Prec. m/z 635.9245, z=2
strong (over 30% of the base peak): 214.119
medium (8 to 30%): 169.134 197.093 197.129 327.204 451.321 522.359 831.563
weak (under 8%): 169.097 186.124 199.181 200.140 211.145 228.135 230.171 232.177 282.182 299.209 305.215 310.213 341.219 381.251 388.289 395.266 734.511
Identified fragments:
* 169.134 = int. PV-CO
* 186.124 = a2+
* 197.093 = b2-NH3+
* 197.129 = int. PV
* 200.140 = int. NI-CO
* 211.145 = int. IP
* 214.119 = b2+
* 228.135 = int. NI
* 299.209 = a3+
* 305.215 = whole tag
* 310.213 = int. IPV
* 327.204 = b3+
* 341.219 = int. NII
* 381.251 = int. PVIA
* 451.321 = y1+
* 522.359 = y2+
* 734.511 = y4+
* 831.563 = y5+
Likeliest peptide: VNIIPVIAK(tmtpro) 99%
Elemental formula: C54[13C]7H108N12[15N]2O14; Monoisotopic mass: 1269.8345 Da; Mass error: -0.0 ppm; Intensity explained: 95%; Backbone bonds with an ion: 6 of 8; Neutral mass: 1269.834 Da; Stretches of unproven order: V1-N2, V6-I7

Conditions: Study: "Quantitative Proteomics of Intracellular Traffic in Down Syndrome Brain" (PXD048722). In terms of species, the sample is from Mus musculus. The study asks whether chronic fluoxetine treatment in young adulthood changes the synaptic proteome of the cerebral cortex in the Ts65Dn Down syndrome mouse model compared with euploid littermates. Male trisomic and euploid mice received fluoxetine or water from 28 to 88 days of age (4 per group), and synaptic fractions were compared by multiplexed quantitative proteomics. Conditions of this sample: strain: Ts65Dn x B6C3F1 offspring; material: cerebral cortex synaptic fraction; extract: Triton-insoluble synaptic fraction. Digest: trypsin. Tandem mass spectra were obtained on Orbitrap Fusion.